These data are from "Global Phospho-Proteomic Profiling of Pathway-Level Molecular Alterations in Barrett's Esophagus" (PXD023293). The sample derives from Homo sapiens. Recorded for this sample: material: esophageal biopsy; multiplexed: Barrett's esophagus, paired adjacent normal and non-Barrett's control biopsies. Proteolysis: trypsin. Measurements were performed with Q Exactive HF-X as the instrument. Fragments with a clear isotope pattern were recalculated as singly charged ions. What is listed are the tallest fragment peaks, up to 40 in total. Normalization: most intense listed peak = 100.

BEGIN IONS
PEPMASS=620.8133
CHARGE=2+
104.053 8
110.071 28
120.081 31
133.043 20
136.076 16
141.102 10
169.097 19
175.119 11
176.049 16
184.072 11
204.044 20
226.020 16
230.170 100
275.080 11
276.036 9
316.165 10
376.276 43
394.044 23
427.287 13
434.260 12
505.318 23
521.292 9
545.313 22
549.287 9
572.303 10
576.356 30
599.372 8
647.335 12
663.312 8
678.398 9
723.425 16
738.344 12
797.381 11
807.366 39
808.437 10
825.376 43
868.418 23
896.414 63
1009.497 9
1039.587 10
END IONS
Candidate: (tmt)-GFSC(cam)GSAIVGG - very high
Elemental formula: C50[13C]4H86N13[15N]O17S
Share of listed intensity explained: 47%
Bonds covered: 6 of 10
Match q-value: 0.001
Organism: Homo sapiens
Order not fixed by the main ion series: G1-F2, C4-G5, V9-G11
Ion assignments: 120.08 = immonium F, 133.04 = immonium C(cam), 230.17 = intact tag, 434.26 = b2, 521.29 = b3, 663.31 = b4-H2O, 738.34 = b5, 797.38 = a6, 807.37 = y9, 825.38 = b6, 868.42 = a7, 896.41 = b7, 1009.50 = b8